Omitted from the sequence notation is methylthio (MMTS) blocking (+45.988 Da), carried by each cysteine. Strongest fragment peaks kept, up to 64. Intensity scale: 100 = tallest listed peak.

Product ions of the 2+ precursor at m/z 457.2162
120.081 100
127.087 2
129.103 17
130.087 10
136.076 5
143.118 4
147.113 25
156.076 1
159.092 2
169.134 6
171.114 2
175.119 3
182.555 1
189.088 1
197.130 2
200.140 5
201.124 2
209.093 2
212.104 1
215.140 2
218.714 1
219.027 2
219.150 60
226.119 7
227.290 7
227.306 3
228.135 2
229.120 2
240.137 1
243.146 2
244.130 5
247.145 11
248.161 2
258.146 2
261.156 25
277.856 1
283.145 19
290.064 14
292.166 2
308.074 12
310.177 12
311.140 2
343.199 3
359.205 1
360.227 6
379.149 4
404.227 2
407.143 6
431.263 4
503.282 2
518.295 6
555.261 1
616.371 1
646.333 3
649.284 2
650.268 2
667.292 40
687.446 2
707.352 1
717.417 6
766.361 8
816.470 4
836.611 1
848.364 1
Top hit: FVCSAVNK (confidence 0.99)
Precursor mass error: -2.1 ppm; Cleavages seen: 7 of 7; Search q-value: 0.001; Precursor neutral mass: 912.418 Da; Residues whose order the peaks leave open: none
Marked peaks: 120.08 -> F immonium, 129.10 -> y1-H2O, 130.09 -> y1-NH3, 143.12 -> internal AV-CO, 147.11 -> y1, 171.11 -> internal AV, 219.15 -> a2, 240.14 -> internal SAV-H2O, 243.15 -> y2-H2O, 244.13 -> y2-NH3, 247.15 -> b2, 258.15 -> internal SAV, 261.16 -> y2, 290.06 -> internal CSA-H2O, 308.07 -> internal CSA, 343.20 -> y3-NH3, 360.23 -> y3, 407.14 -> internal VCSA, 431.26 -> y4, 518.30 -> y5, 649.28 -> y6-H2O, 650.27 -> y6-NH3, 667.29 -> y6, 766.36 -> y7

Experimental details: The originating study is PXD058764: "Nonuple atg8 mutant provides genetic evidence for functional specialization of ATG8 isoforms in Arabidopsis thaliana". Biological source: Arabidopsis thaliana. Conditions of this sample: strain: Col-0; material: seedlings, 7-day-old; extract: streptavidin pull-down of biotinylated proteins, on-bead trypsin digest. The protease here was trypsin. Mass spectrometer: Orbitrap Exploris 480. Fragmentation method: HCD.